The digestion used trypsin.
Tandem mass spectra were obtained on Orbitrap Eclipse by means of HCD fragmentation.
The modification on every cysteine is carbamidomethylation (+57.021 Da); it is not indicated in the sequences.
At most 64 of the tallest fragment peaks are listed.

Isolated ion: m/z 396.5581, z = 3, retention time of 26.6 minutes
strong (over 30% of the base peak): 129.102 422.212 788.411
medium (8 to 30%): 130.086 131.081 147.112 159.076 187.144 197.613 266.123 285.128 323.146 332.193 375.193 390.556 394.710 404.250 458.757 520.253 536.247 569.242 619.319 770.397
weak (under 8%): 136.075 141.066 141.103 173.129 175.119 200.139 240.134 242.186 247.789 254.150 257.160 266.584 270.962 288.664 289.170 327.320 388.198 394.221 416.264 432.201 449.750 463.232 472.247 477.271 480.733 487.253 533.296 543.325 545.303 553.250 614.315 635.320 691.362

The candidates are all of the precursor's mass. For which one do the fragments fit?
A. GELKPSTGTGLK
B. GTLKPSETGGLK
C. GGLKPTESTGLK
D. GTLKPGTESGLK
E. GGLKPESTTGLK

The answer is D. Matched b and y ion counts: 3 for A, 6 for B, 2 for C, 8 for D and 2 for E.

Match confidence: almost certain
Ions assigned: y1-H2O = 129.102 | y1-NH3 = 130.086 | a2 = 131.081 | b2-H2O = 141.066 | y1 = 147.112 | b2 = 159.076 | y2-H2O = 242.186 | b3-H2O = 254.150 | precursor-H2O 3+ = 390.556 | y8 2+ = 394.710 | y4 = 404.250 | y9-H2O 2+ = 449.750 | y9 2+ = 458.757 | y5 = 533.296 | y7 = 691.362 | y8-H2O = 770.397 | y8 = 788.411